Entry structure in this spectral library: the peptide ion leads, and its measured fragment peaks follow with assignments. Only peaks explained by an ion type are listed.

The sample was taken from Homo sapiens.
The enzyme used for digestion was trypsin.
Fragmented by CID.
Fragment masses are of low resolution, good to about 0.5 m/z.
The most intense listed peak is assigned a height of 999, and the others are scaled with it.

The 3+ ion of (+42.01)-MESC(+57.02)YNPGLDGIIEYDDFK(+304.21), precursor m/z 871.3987
451.28 967 y1
452.28 214 y1 isotope
550.21 268 b4
598.39 496 y2
599.31 159 y2 isotope
713.44 456 y3
714.44 194 y3 isotope
828.40 461 y4
829.43 311 y4 isotope
893.95 559 y13 2+
950.47 217 y14 2+ or b16 2+
991.51 264 y5
992.46 155 y5 isotope
1032.51 999 y15 2+
1112.53 205 y16 2+
1156.04 297 y17 2+
Estimated confidence: very strong